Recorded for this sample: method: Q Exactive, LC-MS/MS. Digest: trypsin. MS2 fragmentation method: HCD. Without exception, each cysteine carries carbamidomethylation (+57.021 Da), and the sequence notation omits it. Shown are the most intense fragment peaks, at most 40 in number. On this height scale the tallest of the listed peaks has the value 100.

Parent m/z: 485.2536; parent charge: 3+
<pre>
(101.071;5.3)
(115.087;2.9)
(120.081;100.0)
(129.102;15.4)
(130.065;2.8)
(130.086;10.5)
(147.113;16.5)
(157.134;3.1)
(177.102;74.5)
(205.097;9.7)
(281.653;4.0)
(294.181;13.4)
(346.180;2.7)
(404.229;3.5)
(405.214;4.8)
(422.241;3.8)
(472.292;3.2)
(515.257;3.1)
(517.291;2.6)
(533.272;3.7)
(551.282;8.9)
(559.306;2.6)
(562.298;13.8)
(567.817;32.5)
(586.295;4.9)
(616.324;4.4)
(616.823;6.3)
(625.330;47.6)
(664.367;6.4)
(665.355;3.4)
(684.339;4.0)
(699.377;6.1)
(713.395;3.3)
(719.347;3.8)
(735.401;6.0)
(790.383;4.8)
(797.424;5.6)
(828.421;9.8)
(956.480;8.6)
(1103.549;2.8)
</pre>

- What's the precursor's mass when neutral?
  1452.739 Da, calculated as (m/z − 1.00728) × 3.

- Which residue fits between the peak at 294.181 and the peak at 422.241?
  Gap 128.060: glutamine (Q), residue mass 128.059.

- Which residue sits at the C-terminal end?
  Lysine (K)

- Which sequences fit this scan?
  #1 GFDTRAAALEQFK [very high, 99%]

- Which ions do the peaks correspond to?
  y1 at 147.113, y2 at 294.181, y3 at 422.241, y4 at 551.282, y5 at 664.367, y6 at 735.401, y9²⁺ at 517.291, y10²⁺ at 567.817, y11²⁺ at 625.330, b2 at 205.097, b7 at 719.347, b8 at 790.383, y1-H2O at 129.102, y1-NH3 at 130.086, y3-H2O at 404.229, y3-NH3 at 405.214, y4-H2O at 533.272, y10-NH3²⁺ at 559.306, y11-H2O²⁺ at 616.324, y11-NH3²⁺ at 616.823, a2 at 177.102, imm. Q at 101.071, imm. F at 120.081

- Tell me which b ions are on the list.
  b2, b7 and b8.

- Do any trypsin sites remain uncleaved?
  1 missed, following R5.

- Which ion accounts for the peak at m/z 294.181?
  The signal at m/z 294.181 is annotated y2: the last 2 residues (FK), charge 1+.

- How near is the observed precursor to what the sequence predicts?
  Computed m/z 485.2527, giving +2.0 ppm error.